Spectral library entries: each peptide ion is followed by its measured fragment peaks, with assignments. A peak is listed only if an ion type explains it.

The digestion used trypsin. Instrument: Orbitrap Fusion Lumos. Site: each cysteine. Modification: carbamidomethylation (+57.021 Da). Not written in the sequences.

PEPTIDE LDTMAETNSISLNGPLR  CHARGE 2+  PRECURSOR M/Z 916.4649
104.05 | 5% [Imm-M]
158.09 | 2% [y1-17]
173.09 | 2% [int AE-28]
175.09 | 4% [int MA-28]
175.12 | 12% [y1]
199.07 | 2% [int DT-18]
201.09 | 6% [int AE]
201.12 | 6% [a2]
203.08 | 5% [int MA]
205.10 | 12% [int TM-28]
215.08 | 2% [int TM-18]
216.10 | 3% [int TN]
217.08 | 9% [int DT]
229.12 | 30% [b2]
233.10 | 13% [int TM]
302.13 | 4% [int AET]
304.13 | 9% [int TMA]
312.16 | 25% [b3-18]
330.11 | 12% [int DTM-18]
330.17 | 55% [b3]
332.13 | 6% [int MAE]
348.12 | 11% [int DTM]
368.23 | 5% [y3-17]
385.25 | 6% [y3]
419.16 | 15% [int DTMA]
425.25 | 8% [y4-17]
442.28 | 25% [y4]
461.21 | 4% [b4]
504.25 | 2% [a5]
514.24 | 3% [b5-18]
532.25 | 5% [b5]
539.29 | 7% [y5-17]
556.32 | 26% [y5]
643.28 | 5% [b6-18]
652.38 | 2% [y6-17]
661.29 | 4% [b6]
669.40 | 19% [y6]
738.42 | 1% [y7-18]
739.41 | 7% [y7-17]
744.32 | 3% [b7-18]
756.44 | 85% [y7]
869.52 | 33% [y8]
938.54 | 2% [y9-18]
939.53 | 2% [y9-17]
945.40 | 2% [b9-18]
956.55 | 51% [y9]
963.40 | 1% [b9]
1053.57 | 14% [y10-17]
1070.59 | 61% [y10]
1153.63 | 4% [y11-18]
1154.61 | 14% [y11-17]
1171.64 | 100% [y11]
1282.68 | 11% [y12-18]
1283.67 | 12% [y12-17]
1300.68 | 75% [y12]
1353.71 | 6% [y13-18]
1354.70 | 14% [y13-17]
1371.72 | 73% [y13]
1502.76 | 9% [y14]
1603.81 | 3% [y15]
Confidence in the match: near certain, 99%